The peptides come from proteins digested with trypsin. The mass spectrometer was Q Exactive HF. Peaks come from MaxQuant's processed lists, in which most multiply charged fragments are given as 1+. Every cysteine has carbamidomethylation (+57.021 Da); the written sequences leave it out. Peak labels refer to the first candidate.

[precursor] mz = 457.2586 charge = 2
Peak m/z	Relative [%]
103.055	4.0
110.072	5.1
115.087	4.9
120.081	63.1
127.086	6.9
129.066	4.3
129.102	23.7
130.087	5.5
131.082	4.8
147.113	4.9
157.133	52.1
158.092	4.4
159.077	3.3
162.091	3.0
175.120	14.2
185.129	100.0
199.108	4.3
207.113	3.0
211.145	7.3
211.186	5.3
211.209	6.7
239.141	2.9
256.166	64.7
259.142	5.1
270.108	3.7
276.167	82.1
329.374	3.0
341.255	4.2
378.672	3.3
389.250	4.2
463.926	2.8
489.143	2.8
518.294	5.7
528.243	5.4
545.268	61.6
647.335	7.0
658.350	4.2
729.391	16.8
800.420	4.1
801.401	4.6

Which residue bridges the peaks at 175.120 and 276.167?
The distance between the peaks is 101.047, which fits the residue mass of threonine (T), 101.048.

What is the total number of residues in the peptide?
Length: 9 residues.

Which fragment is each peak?
175.120	y1 +R
276.167	y2 +T
545.268	y5 +PGD
658.350	y6 +L
729.391	y7 +A
800.420	y8 +A
185.129	b2 +LA
256.166	b3 +A
158.092	y1-NH3
259.142	y2-NH3
528.243	y5-NH3
157.133	a2
211.145	int LP
270.108	int PGD

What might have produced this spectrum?
LAALPGDTR - secure, 99%

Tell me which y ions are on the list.
y1, y2, y5, y6, y7 and y8.

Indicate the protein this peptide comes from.
Hydroxyacylglutathione hydrolase (gloB2, Q0K8W8), residues 167 to 175; number of other genes with the same peptide: 1.